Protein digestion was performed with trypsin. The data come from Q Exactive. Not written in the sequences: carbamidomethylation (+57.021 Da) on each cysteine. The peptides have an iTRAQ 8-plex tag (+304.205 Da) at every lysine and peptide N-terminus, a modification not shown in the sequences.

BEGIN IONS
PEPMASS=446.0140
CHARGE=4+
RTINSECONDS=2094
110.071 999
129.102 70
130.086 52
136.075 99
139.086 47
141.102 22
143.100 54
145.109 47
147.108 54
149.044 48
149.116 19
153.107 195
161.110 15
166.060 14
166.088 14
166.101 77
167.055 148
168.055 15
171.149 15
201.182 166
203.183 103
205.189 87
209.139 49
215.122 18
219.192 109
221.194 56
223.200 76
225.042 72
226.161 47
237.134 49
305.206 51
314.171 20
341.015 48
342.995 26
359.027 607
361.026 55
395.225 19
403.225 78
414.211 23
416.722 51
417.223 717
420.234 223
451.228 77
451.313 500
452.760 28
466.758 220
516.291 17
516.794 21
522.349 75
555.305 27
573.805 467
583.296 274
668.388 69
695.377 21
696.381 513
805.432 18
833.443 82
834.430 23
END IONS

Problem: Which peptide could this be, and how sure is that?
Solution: DYIHVVDLAK (prob. 99%)

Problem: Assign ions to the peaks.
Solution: H immonium at 110.071 | Y immonium at 136.075 | internal-HV-CO at 209.139 | y1++ at 226.161 | internal-HV at 237.134 | internal-YIH at 414.211 | b4++ at 417.223 | b1 at 420.234 | internal-HVVD at 451.228 | y1 at 451.313 | b5++ at 466.758 | b6++ at 516.291 | b6++ M+1 at 516.794 | y2 at 522.349 | a2 at 555.305 | b7++ at 573.805 | b2 at 583.296 | a3 at 668.388 | b3 at 696.381 | b4 at 833.443

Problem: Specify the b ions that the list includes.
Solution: b1, b2, b3, b4, b5, b6 and b7.

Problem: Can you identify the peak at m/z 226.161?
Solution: That's y1++ at m/z 226.161, in other words the last residue (K), charge 2+.